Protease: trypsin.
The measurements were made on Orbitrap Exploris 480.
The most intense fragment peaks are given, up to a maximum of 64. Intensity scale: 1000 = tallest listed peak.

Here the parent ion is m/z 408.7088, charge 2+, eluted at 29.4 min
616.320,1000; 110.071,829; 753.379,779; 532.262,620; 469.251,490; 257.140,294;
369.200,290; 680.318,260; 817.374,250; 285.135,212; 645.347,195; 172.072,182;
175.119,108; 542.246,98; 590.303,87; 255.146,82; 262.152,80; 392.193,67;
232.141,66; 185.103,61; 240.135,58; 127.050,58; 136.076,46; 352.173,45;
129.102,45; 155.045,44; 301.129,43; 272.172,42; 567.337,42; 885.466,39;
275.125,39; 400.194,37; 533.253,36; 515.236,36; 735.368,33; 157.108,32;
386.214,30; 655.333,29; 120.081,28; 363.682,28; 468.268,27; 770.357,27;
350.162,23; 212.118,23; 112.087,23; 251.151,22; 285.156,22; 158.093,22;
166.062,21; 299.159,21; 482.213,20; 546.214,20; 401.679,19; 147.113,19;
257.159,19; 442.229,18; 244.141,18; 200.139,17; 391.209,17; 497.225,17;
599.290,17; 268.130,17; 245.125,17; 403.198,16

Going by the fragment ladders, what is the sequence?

Given a precursor m/z of 408.7088 and a charge of 2+, the neutral mass equals 815.403 Da.

The y series goes from the C-terminus, and its starting value is water plus a proton (19.018):
y1 175.119: +156.101 = R
y2 232.141: +57.022 = G
y3 369.200: +137.059 = H
y4 532.262: +163.062 = Y
y5 645.347: +113.085 = L/I
From the end of the y ladder to the whole peptide (MH+): 171.06 = maybe G + N; order not shown

b series, read from the N-terminus, beginning at a proton (1.007):
b2 172.072: +171.065 = maybe G + N; order not shown
b3 285.156: +113.084 = L/I

From these steps alone: [171.065]LYHGR. L is written for L/I.

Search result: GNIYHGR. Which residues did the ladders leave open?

Gap 171.065 -> GN (171.064)
Calculated mass 815.404 Da; observed 815.403 Da.

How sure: 0.99
Explained peaks: 110.071 = immonium H, 532.262 = y4, 369.200 = y3, 645.347 = y5, 172.072 = b2, 175.119 = y1, 232.141 = y2, 136.076 = immonium Y, 352.173 = y3-NH3, 155.045 = b2-NH3, 400.194 = precursor-NH3(2+), 515.236 = y4-NH3, 157.108 = y1-H2O, 112.087 = immonium R-NH3, 285.156 = b3, 158.093 = y1-NH3, 257.159 = a3, 268.130 = b3-NH3